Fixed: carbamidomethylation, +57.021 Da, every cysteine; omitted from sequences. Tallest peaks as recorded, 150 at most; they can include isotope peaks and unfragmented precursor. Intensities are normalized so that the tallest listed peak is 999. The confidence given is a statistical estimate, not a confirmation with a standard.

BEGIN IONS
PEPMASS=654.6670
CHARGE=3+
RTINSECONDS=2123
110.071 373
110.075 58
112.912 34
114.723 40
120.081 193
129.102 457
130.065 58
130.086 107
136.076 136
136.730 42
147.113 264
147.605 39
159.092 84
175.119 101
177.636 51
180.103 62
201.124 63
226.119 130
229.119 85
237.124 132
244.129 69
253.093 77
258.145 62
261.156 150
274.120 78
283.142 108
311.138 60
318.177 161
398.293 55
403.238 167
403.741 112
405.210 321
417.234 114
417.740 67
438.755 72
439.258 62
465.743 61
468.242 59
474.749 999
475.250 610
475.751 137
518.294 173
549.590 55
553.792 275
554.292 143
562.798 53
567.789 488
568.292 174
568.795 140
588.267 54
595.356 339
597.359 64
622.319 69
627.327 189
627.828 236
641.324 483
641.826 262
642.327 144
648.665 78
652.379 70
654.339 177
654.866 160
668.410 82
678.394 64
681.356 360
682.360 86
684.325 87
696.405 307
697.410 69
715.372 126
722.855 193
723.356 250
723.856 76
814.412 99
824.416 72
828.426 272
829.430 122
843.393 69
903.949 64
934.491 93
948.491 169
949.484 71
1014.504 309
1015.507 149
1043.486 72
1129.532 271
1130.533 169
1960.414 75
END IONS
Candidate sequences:
#1 RPVIETHDWFYISGNK - 0.99
Mods: none; Chemical formula: C91H132N24O25; Calculated mass: 1960.9795 Da; Precursor error: -0.2 ppm; Explained intensity: 73%; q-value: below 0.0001; Observed mass: 1960.979 Da
Peak identities:
mz,ion
110.071,H immonium
120.081,F immonium
129.102,y1-H2O
130.086,y1-NH3
136.076,Y immonium
147.113,y1
159.092,W immonium
201.124,int. IS
244.129,y2-NH3
253.093,int. HD
258.145,int. ISG
261.156,y2
283.142,int. FY-CO
311.138,int. FY
318.177,y3
405.210,y4
417.234,b7++
417.740,b7++ iso1
439.258,int. PVIE
465.743,b8-H2O++
474.749,b8++
475.250,b8++ iso1
475.751,b8++ iso2
518.294,y5
567.789,b9++
568.292,b9++ iso1
568.795,b9++ iso2
595.356,b5
641.324,b10++
641.826,b10++ iso1
642.327,b10++ iso2
648.665,precursor-H2O+++
668.410,a6
678.394,b6-H2O
681.356,y6
682.360,y6 iso1
684.325,y11++
696.405,b6
697.410,b6 iso1
722.855,b11++
723.356,b11++ iso1
723.856,b11++ iso2
828.426,y7
829.430,y7 iso1
948.491,b8
1014.504,y8
1015.507,y8 iso1
1129.532,y9
1130.533,y9 iso1

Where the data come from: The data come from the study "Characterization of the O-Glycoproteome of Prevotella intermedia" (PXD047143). Origin (species): Prevotella intermedia ATCC 25611 = DSM 20706. Experimental condition: strain: ATCC 25611. Proteolytic enzyme: trypsin. Spectrometer: Orbitrap Fusion Lumos.